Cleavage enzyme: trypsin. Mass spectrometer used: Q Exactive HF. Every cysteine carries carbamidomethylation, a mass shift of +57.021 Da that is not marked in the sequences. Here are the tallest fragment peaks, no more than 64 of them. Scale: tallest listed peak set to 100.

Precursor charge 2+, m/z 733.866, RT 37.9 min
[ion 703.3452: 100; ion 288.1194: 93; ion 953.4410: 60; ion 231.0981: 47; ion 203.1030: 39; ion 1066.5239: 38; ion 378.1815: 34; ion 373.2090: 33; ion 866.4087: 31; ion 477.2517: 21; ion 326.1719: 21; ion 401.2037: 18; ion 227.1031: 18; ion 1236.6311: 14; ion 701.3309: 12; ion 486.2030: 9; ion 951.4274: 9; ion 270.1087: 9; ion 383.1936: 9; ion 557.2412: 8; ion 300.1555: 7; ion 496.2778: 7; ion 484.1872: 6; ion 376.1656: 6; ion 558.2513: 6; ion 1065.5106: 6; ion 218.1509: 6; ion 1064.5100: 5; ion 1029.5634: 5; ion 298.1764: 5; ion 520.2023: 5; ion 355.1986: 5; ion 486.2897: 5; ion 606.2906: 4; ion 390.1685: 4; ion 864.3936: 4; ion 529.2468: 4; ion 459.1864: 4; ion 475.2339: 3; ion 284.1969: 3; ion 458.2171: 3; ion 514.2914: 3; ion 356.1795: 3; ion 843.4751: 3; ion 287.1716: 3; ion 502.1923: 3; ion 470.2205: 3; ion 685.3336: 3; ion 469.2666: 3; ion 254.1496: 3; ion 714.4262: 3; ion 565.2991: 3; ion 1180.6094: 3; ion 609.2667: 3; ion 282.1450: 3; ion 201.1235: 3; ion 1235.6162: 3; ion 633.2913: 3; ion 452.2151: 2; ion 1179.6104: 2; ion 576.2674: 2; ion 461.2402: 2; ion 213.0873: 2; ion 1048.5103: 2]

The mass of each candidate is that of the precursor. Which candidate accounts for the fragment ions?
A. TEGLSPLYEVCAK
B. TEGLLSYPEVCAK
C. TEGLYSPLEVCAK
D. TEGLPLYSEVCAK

Option B, TEGLLSYPEVCAK. Matching the b and y ions to the spectrum gives 10 for A, 14 for B, 10 for C and 10 for D.

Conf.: very high, 99%
Ions assigned:
| m/z | ion |
|---|---|
| 703.3452 | y6 |
| 288.1194 | b3 |
| 953.4410 | y8 |
| 231.0981 | b2 |
| 203.1030 | a2 |
| 1066.5239 | y9 |
| 378.1815 | y3 |
| 373.2090 | a4 |
| 866.4087 | y7 |
| 477.2517 | y4 |
| 326.1719 | int. PEV |
| 401.2037 | b4 |
| 227.1031 | int. PE |
| 1236.6311 | y11 |
| 486.2030 | int. PEVC |
| 270.1087 | b3-H2O |
| 383.1936 | b4-H2O |
| 557.2412 | int. PEVCA |
| 300.1555 | int. EGL |
| 496.2778 | b5-H2O |
| 218.1509 | y2 |
| 486.2897 | a5 |
| 606.2906 | y5 |
| 390.1685 | int. YPE |
| 284.1969 | int. GLL |
| 514.2914 | b5 |
| 685.3336 | y6-H2O |
| 1180.6094 | y10 iso1 |
| 282.1450 | int. EGL-H2O |
| 201.1235 | y2-NH3 |
| 1179.6104 | y10 |
| 461.2402 | int. LSYP |
| 213.0873 | b2-H2O |
| 1048.5103 | y9-H2O |